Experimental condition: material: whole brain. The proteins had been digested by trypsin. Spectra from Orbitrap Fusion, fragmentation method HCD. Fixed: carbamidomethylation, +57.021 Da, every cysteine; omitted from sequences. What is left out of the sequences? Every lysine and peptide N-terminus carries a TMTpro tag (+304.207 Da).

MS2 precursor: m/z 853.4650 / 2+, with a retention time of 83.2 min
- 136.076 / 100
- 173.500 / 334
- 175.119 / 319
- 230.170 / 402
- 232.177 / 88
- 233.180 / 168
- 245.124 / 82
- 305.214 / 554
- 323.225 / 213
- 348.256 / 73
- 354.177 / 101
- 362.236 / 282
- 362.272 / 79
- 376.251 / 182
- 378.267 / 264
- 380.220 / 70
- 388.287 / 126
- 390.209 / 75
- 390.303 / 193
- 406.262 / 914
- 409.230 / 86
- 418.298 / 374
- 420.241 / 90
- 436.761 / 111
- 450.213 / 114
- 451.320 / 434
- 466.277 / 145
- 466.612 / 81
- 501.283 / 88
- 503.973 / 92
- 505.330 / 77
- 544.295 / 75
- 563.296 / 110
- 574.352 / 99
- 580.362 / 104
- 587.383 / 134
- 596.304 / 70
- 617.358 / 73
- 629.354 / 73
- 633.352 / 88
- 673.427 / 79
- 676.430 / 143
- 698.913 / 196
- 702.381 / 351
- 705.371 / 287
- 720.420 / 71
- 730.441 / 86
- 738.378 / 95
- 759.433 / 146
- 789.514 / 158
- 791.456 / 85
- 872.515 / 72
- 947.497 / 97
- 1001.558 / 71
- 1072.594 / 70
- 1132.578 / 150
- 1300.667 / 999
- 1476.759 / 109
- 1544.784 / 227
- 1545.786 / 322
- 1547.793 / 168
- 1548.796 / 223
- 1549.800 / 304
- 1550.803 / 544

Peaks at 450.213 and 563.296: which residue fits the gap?
Here the gap is 113.083, a match for leucine or isoleucine (L/I) with its residue mass of 113.084.

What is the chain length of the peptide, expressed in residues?
The peptide has 14 residues.

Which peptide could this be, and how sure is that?
TPAGQLEAALGMSR (prob. 0.99)

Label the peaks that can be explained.
* 175.119 = y1
* 450.213 = y4
* 563.296 = y5
* 705.371 = y7
* 947.497 = y9
* 1132.578 = y11
* 1300.667 = y13
* 406.262 = b1
* 574.352 = b3
* 759.433 = b5
* 872.515 = b6
* 1001.558 = b7
* 1072.594 = b8
* 245.124 = y2-NH3
* 378.267 = a1
* 354.177 = int(PAGQ)
* 596.304 = int(PAGQLE)
* 305.214 = cleaved tag

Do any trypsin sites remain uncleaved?
The peptide contains none.

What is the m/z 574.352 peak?
The identity of the m/z 574.352 peak is b3: the first 3 residues (TPA), charge 1+.